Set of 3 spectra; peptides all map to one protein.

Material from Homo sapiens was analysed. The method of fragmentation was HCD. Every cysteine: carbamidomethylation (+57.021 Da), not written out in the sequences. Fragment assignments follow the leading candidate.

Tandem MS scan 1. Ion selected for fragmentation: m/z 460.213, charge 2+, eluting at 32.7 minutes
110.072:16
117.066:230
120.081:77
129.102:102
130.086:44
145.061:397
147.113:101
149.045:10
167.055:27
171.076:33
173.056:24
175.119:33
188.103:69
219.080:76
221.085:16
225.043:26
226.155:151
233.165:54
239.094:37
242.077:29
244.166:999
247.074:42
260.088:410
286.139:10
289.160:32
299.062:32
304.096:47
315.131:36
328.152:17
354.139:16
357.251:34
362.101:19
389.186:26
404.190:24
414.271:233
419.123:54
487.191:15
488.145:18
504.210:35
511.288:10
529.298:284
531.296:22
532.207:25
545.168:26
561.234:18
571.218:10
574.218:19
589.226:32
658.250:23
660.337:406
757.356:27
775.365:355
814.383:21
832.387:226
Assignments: y_1 +K = 147.113; y_2 +P = 244.166; y_3 +L = 357.251; y_4 +G = 414.271; y_5 +D = 529.298; y_6 +M = 660.337; y_7 +D = 775.365; y_8 +G = 832.387; b_2 +SG = 145.061; b_3 +D = 260.088; y_1-H2O = 129.102; y_1-NH3 = 130.086; y_2-H2O = 226.155; y_5-H2O = 511.288; y_7-H2O = 757.356; y_8-H2O = 814.383; b_3-H2O = 242.077; b_5-H2O = 488.145; b_6-H2O = 545.168; b_7-H2O = 658.250; a_2 = 117.066; int GD = 173.056; int DM-CO = 219.080; int DM = 247.074; int DGL = 286.139; int GDM = 304.096; int DMD = 362.101; int GDMD = 419.123
Peptide matches:
* SGDMDGLPK [very high, 99%]

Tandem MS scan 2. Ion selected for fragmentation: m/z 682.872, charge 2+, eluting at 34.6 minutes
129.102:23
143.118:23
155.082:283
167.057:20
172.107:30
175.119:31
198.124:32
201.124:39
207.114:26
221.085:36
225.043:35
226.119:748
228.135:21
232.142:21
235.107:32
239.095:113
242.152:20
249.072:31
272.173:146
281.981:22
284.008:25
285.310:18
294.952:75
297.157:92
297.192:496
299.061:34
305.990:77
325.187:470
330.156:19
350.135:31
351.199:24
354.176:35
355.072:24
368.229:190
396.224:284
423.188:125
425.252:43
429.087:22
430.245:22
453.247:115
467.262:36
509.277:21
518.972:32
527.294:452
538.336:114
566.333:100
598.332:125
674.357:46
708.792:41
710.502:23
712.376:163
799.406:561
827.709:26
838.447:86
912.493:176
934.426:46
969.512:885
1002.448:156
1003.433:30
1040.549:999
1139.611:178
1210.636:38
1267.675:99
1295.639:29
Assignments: y_1 +R = 175.119; y_2 +P = 272.173; y_4 +GT = 430.245; y_5 +P = 527.294; y_6 +A = 598.332; y_7 +N = 712.376; y_8 +S = 799.406; y_9 +L = 912.493; y_10 +G = 969.512; y_11 +A = 1040.549; y_12 +V = 1139.611; y_14 +GA = 1267.675; b_2 +PG = 155.082; b_3 +A = 226.119; b_4 +V = 325.187; b_5 +A = 396.224; b_6 +G = 453.247; b_7 +L = 566.333; b_10 +SNA = 838.447; y_5-H2O = 509.277; a_3 = 198.124; a_4 = 297.192; a_5 = 368.229; a_6 = 425.252; a_7 = 538.336; prec-NH3++ = 674.357; int LS = 201.124; int GAV = 228.135; int AVA = 242.152
Peptide matches:
* PGAVAGLSNAPGTPR [very high, 99%]

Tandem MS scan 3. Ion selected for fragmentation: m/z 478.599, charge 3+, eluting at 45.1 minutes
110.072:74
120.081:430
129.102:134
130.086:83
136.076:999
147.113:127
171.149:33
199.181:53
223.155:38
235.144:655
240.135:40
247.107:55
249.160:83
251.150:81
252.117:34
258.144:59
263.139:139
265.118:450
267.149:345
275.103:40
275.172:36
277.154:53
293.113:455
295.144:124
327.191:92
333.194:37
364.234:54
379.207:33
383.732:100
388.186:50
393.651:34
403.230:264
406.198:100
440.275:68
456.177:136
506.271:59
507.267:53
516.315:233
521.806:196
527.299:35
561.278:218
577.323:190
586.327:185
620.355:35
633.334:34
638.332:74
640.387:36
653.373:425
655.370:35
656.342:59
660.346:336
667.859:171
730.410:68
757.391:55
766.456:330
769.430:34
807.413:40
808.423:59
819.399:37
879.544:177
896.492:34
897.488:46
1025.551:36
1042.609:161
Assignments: y_1 +K = 147.113; y_2 +Q = 275.172; y_4 +GA = 403.230; y_5 +I = 516.315; y_6 +H = 653.373; y_6++ = 327.191; y_7 +L = 766.456; y_7++ = 383.732; y_8 +L = 879.544; y_8++ = 440.275; y_9 +Y = 1042.609; y_9++ = 521.806; y_10++ +E = 586.327; y_11++ +Y = 667.859; b_2 +VY = 263.139; y_1-H2O = 129.102; y_1-NH3 = 130.086; y_2-NH3 = 258.144; y_10-H2O++ = 577.323; a_2 = 235.144; int LH-CO = 223.155; int YL-CO = 249.160; int LH = 251.150; int YE-CO = 265.118; int YE-H2O = 275.103; int YL = 277.154; int YE = 293.113; int LLH = 364.234; int HIGA = 379.207; int EYL-H2O = 388.186; int EYL = 406.198; int YEY = 456.177; int YLLH = 527.299; H immonium = 110.072; Y immonium = 136.076
Peptide matches:
* VYEYLLHIGAQK [very high, 99%]

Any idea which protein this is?
Single-stranded DNA-binding protein 4 (SSBP4, Q9BWG4).

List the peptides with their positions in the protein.
VYEYLLHIGAQK (25-36), SGDMDGLPK (332-340), PGAVAGLSNAPGTPR (343-357).

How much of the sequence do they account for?
Out of 385 residues, 36; that is 9%.